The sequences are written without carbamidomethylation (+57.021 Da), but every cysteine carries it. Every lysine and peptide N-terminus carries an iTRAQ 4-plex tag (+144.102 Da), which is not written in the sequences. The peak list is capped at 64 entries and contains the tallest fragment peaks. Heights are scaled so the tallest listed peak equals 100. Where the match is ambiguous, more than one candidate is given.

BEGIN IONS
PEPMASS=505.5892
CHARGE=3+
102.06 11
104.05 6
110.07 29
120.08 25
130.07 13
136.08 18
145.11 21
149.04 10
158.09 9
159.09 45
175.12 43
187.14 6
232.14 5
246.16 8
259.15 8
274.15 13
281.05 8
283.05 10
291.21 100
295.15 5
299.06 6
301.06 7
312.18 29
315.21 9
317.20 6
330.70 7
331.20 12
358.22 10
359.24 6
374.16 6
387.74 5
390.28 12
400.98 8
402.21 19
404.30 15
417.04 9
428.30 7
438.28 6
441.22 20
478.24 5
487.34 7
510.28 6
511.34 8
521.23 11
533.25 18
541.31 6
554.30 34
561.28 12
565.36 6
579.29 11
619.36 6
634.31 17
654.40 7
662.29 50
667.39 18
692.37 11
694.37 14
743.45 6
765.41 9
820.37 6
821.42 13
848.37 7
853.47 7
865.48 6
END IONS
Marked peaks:
y1 +R	175.12
y2 +H	312.18
y3 +E	441.22
y4 +I	554.30
y5 +L	667.39
y6 +W	853.47
b1 +E	274.15
b2 +Q	402.21
b3 +M	533.25
b4 +E	662.29
b5 +W	848.37
y1-17	158.09
y2-17	295.15
a1	246.16
a5	820.37
imm(E)	102.06
imm(M)	104.05
imm(H)	110.07
imm(W)	159.09
cleaved tag	145.11
Peptide matches:
* EQMEWLIEHR - confident, 99%
Mods: only the fixed ones; Elemental formula: C64[13C]3H103N18[15N]O19S; Calculated monoisotopic mass: 1513.7469 Da; Matched intensity: 45%; Cleavages seen: 9 of 9; From protein: Cullin-5 (Cul5, Q9D5V5); Location: 755-764; Taxon: Mus musculus; Neutral mass: 1513.746 Da; Order not fixed by the main ion series: none

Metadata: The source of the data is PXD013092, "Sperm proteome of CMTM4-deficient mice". The analysed material came from Mus musculus. Protein digestion was performed with trypsin. Run on Q Exactive.